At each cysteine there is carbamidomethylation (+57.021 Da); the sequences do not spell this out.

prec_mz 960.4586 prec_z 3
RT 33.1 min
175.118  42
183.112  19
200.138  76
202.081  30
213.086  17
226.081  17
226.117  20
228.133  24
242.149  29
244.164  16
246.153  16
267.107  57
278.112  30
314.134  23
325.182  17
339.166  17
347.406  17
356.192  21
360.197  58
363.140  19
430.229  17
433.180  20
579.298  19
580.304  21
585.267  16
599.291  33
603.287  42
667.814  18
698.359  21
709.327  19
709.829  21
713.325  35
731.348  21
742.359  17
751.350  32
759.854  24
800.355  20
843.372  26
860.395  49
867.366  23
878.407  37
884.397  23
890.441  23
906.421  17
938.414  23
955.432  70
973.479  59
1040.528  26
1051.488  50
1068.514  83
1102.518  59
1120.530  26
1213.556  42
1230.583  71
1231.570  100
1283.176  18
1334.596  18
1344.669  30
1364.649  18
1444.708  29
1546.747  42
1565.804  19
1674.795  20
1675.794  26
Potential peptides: no peptide assigned
Measured neutral mass: 2878.354 Da

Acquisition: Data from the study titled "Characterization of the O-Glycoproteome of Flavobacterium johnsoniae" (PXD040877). The sample under study is from Flavobacterium johnsoniae UW101. Conditions of this sample: strain: UW101; material: soluble fraction; extract: SDS-PAGE gel bands, trypsin digest. The proteins underwent trypsin digestion. The experiment used Orbitrap Fusion Lumos as its mass spectrometer.